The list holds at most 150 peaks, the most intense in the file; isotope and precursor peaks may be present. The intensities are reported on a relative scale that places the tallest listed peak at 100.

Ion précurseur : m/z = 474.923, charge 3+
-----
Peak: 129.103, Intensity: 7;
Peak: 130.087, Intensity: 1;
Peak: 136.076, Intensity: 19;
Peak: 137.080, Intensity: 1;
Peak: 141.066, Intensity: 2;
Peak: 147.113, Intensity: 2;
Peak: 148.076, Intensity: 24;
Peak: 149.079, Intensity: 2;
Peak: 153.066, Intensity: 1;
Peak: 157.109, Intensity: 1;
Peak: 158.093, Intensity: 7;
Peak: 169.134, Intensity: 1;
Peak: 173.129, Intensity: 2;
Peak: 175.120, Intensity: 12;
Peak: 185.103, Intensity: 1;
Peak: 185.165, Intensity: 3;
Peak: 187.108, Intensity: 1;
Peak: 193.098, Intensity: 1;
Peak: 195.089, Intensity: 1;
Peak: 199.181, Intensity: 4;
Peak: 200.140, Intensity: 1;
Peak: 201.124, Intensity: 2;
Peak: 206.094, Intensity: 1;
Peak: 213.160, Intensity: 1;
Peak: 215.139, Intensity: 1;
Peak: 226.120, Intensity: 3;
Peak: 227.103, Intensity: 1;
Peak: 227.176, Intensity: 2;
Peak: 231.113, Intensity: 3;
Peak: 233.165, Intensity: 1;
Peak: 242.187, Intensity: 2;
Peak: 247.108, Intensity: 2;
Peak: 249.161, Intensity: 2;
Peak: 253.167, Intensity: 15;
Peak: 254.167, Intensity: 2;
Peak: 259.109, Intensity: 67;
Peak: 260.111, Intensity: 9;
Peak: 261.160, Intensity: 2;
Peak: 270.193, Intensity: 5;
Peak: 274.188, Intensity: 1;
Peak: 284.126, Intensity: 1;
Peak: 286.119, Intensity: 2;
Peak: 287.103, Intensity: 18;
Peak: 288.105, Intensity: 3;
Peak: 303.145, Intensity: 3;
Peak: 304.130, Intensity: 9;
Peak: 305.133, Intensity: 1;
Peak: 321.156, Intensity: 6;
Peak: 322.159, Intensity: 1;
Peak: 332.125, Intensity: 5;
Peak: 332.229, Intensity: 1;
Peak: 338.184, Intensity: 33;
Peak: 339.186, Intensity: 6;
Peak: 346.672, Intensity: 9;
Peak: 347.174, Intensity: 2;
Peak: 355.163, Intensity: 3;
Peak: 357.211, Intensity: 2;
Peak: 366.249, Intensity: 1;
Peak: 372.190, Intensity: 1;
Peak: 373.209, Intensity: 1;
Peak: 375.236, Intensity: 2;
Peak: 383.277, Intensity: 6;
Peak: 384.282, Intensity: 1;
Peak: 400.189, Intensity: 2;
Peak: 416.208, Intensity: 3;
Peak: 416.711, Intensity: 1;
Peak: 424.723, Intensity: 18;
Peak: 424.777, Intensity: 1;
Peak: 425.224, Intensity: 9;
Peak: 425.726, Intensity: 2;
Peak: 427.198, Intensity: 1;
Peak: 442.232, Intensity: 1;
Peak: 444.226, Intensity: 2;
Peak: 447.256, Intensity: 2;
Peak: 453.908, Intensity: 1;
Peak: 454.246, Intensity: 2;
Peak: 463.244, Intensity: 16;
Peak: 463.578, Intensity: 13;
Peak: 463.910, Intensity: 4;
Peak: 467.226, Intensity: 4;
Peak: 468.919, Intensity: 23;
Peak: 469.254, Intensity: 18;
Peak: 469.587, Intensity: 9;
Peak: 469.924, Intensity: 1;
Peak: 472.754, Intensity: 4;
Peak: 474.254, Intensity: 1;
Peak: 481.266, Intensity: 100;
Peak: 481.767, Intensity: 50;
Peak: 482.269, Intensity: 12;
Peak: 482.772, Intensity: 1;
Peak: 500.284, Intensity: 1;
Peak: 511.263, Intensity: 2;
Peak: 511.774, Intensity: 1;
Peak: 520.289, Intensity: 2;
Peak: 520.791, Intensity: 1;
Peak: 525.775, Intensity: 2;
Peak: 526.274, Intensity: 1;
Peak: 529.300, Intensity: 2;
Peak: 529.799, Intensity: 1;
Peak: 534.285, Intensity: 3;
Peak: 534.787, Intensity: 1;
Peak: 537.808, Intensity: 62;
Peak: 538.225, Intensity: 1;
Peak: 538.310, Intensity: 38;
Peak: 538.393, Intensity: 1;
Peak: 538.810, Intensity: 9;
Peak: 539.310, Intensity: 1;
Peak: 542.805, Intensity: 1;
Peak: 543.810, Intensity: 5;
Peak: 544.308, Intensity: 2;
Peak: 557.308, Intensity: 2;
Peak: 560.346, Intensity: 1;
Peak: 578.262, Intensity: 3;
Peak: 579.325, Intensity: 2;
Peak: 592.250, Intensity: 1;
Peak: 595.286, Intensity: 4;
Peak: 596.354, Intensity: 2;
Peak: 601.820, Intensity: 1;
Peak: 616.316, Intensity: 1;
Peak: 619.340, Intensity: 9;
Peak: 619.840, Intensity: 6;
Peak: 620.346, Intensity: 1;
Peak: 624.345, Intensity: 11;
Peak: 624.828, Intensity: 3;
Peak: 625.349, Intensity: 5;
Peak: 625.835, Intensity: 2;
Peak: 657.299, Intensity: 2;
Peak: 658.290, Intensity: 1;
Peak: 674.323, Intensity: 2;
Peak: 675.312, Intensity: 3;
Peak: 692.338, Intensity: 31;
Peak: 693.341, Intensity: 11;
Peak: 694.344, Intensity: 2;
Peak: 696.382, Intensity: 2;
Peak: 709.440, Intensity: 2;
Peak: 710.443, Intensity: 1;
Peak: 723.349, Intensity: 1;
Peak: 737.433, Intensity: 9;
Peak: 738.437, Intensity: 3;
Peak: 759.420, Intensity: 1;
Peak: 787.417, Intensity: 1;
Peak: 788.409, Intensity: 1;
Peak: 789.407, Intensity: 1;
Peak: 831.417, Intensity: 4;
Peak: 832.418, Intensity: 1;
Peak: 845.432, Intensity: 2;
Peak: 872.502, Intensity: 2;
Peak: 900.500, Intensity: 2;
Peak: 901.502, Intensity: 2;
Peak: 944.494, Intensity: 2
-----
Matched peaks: 136.076 (imm(Y)); 137.080 (imm(Y) M+1); 157.109 (y1-H2O+); 158.093 (a1+); 175.120 (y1+); 199.181 (LL-CO internal); 226.120 (PQ internal); 227.176 (LL internal); 270.193 (LR internal); 321.156 (a2+); 322.159 (a2+ M+1); 332.125 (b2-NH3+); 338.184 (y2+); 339.186 (y2+ M+1); 346.672 (y5++); 347.174 (y5++ M+1); 355.163 (PQE internal); 357.211 (b5-H2O++); 383.277 (LLR internal); 384.282 (LLR internal M+1); 416.208 (y6-NH3++); 416.711 (y6-NH3++ M+1); 424.723 (y6++); 425.224 (y6++ M+1); 425.726 (y6++ M+2); 444.226 (b3-H2O+); 467.226 (y3+); 468.919 (prec-H2O+++); 469.254 (prec-H2O+++ M+1); 469.587 (prec-H2O+++ M+2); 469.924 (prec-H2O+++ M+3); 472.754 (y7-NH3++); 481.266 (y7++); 481.767 (y7++ M+1); 482.269 (y7++ M+2); 482.772 (y7++ M+3); 511.263 (RPQE internal); 529.300 (y8-NH3++); 529.799 (y8-NH3++ M+1); 534.285 (b8-H2O++); 534.787 (b8-H2O++ M+1); 537.808 (y8++); 538.310 (y8++ M+1); 538.810 (y8++ M+2); 539.310 (y8++ M+3); 557.308 (b4-H2O+); 578.262 (y4-NH3+); 595.286 (y4+); 616.316 (b9-NH3++); 619.340 (y9++); 619.840 (y9++ M+1); 620.346 (y9++ M+2); 624.828 (b9++); 674.323 (y5-H2O+); 675.312 (y5-NH3+); 692.338 (y5+); 693.341 (y5+ M+1); 694.344 (y5+ M+2); 831.417 (y6-NH3+); 832.418 (y6-NH3+ M+1); 944.494 (y7-NH3+)
Peptide call: (cam)-QYLLRPQEYR
Confidence: 0.85
Not ruled out: none found
Modifications: carbamidomethylation on the N-terminus; Chemical formula: C64H99N19O18; Calculated monoisotopic mass: 1421.7415 Da; Cleavages seen: 9 of 9; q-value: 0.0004; Species: Homo sapiens; Neutral mass: 1421.747 Da

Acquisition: Taxon: Homo sapiens. Sample details: material: lens fiber cells; extract: urea-insoluble fraction. The digestion used trypsin. The instrument in this experiment was Q Exactive; ions were fragmented by HCD.